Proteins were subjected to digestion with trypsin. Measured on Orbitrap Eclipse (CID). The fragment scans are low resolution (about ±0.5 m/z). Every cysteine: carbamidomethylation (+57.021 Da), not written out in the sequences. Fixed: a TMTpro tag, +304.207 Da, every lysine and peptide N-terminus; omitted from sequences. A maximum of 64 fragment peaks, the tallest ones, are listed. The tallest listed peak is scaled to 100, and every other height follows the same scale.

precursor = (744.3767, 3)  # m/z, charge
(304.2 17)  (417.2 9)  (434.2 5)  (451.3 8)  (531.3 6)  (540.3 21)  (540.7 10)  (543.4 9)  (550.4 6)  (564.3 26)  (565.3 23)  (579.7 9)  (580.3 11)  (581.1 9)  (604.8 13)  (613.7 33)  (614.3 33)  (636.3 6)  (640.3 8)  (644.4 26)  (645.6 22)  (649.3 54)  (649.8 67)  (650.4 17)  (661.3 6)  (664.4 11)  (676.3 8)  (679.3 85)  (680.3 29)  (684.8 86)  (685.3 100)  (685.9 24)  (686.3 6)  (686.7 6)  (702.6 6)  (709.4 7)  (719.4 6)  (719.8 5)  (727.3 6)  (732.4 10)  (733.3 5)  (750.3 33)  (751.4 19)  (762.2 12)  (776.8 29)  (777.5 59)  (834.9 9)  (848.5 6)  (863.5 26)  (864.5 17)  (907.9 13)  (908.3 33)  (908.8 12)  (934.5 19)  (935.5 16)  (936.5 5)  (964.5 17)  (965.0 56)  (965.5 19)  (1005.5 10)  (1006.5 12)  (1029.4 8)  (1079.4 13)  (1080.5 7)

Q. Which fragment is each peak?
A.
b11^2 685.3
y5 679.3
b10^2 649.8
b16^2 965.0
b15^2 908.3
b9^2 613.7
y6 750.3
y5 13C 680.3
y4 564.3
y7 863.5
y8 934.5
y6 13C 751.4
y2 304.2
y7 13C 864.5
b9-H2O^2 604.8
b8 1079.4
y9 1005.5
y3 417.2
b14^2 834.9
b10-H2O^2 640.3
b8 13C 1080.5
b1 434.2

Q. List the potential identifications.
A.
* ESLDGSDAFAALADFLER	secure, 99%

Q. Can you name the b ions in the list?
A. b1, b8, b9, b10, b11, b14, b15 and b16.

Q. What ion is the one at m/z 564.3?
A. That peak, m/z 564.3, is y4: the last 4 residues (FLER), charge 1+.

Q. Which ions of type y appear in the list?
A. y2, y3, y4, y5, y6, y7, y8 and y9.